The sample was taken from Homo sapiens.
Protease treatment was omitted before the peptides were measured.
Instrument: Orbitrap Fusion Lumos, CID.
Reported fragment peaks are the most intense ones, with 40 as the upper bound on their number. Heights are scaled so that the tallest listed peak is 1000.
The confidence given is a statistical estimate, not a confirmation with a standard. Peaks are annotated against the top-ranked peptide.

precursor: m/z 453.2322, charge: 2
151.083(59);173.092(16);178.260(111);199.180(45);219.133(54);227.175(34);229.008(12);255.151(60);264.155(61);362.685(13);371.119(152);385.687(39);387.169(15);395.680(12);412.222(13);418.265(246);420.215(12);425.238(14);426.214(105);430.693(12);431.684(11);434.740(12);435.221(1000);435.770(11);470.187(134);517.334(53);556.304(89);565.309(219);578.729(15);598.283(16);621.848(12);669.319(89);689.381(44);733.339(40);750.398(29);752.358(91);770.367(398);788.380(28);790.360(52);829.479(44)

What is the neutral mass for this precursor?
M = (m/z − 1.00728) × 2 = 904.450 Da.

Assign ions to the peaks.
219.133 -> y2, 418.265 -> y4, 517.334 -> y5, 689.381 -> y7, 788.380 -> b8, 371.119 -> b4-H2O, 470.187 -> b5-H2O, 598.283 -> b6-H2O, 669.319 -> b7-H2O, 770.367 -> b8-H2O, 385.687 -> b8-H2O++

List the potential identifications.
  ESGDVKATV - 0.99

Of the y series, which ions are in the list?
y2, y4, y5 and y7.

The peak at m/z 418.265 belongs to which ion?
The ion at m/z 418.265 is y4, corresponding to the last 4 residues (KATV), charge 1+.

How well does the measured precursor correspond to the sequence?
Since the calculated m/z is 453.2324, the error works out to -0.4 ppm.

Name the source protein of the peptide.
COMM domain-containing protein 4 (COMMD4, Q9H0A8), residues 61 to 69.